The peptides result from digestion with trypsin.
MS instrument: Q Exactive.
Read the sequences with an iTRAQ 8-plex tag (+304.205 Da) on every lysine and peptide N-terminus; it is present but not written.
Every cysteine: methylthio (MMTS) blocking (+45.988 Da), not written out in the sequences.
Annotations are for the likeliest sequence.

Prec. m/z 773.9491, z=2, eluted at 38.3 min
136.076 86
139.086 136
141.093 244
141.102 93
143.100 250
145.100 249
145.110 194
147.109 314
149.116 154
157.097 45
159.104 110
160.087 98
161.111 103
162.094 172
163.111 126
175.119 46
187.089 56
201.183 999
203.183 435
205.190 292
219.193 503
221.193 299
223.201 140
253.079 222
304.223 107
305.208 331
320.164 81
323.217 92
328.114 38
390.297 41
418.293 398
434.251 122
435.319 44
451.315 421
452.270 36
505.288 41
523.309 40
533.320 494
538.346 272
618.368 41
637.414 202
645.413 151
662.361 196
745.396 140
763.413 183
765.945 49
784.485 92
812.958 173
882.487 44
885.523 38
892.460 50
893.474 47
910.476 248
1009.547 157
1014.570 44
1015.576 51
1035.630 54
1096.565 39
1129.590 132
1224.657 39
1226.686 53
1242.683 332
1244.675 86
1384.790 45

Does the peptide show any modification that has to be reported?
Nope.

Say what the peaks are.
451.315 y1 +K; 538.346 y2 +S; 637.414 y3 +V; 784.485 y4 +F; 885.523 y5 +T; 1014.570 y6 +E; 1129.590 y7 +D; 418.293 b1 +I; 533.320 b2 +D; 662.361 b3 +E; 763.413 b4 +T; 910.476 b5 +F; 1009.547 b6 +V; 1096.565 b7 +S; 745.396 b4-H2O; 892.460 b5-H2O; 390.297 a1; 882.487 a5; 305.208 intact tag; 1015.576 y6 isotope

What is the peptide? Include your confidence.
1) IDETFVSK (very strong)

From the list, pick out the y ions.
y1, y2, y3, y4, y5, y6 and y7.